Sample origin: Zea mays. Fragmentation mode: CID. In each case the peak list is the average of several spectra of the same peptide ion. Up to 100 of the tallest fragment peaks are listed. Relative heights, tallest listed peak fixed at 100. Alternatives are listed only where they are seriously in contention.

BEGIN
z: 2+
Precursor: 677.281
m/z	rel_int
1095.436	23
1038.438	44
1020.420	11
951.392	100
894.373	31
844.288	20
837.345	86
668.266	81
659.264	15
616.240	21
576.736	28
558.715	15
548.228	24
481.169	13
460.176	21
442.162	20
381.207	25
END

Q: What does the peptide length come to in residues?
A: Number of residues: 15.

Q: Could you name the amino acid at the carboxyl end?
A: K, that is, lysine.

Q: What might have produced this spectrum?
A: GGSGGSGGPDDESFK
Confidence: 0.99

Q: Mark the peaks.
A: 381.21 is y3, 442.16 is b7-H2O, 460.18 is b7, 548.23 is y11++, 576.74 is y12++, 668.27 is precursor-H2O++, 837.35 is y7, 844.29 is b11, 894.37 is y8, 951.39 is y9, 1020.42 is y10-H2O, 1038.44 is y10, 1095.44 is y11

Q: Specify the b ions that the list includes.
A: b7 and b11.